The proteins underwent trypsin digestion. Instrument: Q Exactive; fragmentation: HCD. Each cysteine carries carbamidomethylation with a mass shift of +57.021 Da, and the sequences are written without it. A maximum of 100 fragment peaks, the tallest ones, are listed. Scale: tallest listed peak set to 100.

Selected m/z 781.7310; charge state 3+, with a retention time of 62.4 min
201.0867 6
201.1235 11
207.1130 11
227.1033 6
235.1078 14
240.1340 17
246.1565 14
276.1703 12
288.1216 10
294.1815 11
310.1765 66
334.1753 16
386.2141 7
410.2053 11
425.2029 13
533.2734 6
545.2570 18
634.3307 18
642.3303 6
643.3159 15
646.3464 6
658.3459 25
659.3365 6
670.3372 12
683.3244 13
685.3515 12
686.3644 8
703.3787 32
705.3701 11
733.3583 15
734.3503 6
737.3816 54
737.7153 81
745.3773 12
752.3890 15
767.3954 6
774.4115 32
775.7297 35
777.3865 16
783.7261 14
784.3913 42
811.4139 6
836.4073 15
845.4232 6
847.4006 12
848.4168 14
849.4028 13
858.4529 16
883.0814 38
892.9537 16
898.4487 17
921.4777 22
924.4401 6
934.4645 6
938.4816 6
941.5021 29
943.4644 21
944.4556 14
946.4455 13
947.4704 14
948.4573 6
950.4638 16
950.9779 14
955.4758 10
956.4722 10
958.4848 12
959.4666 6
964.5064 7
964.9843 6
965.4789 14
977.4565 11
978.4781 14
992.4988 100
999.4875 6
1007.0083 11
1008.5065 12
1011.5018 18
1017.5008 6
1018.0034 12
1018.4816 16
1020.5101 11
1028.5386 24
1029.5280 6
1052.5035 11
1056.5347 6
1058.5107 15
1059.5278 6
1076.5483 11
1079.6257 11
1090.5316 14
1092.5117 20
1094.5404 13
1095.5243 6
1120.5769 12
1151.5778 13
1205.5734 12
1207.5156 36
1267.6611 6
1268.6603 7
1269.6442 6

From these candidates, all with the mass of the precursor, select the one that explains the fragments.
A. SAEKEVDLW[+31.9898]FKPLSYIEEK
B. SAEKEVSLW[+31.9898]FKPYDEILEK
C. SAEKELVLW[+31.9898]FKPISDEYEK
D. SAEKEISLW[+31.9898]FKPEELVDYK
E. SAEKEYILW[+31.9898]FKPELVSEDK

D fits best. Matched fragment ions of the b and y series: 5 for A, 4 for B, 5 for C, 14 for D and 5 for E.

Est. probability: 90%
Fragment assignments: 288.1216 (b3), 310.1765 (y2), 425.2029 (y3), 545.2570 (b5), 634.3307 (y10++), 658.3459 (b6), 683.3244 (PEELVD internal), 734.3503 (y11-H2O++), 745.3773 (b7), 775.7297 (p-H2O+++), 858.4529 (b8), 950.9779 (b16-H2O++), 955.4758 (y15-H2O++), 964.5064 (y15++), 992.4988 (y8), 1008.5065 (b17-H2O++), 1017.5008 (b17++), 1018.0034 (b17++ M+1), 1028.5386 (y16++), 1058.5107 (b9-H2O), 1090.5316 (b18-NH3++), 1120.5769 (y9), 1205.5734 (b10-H2O), 1267.6611 (y10), 1268.6603 (y10 M+1)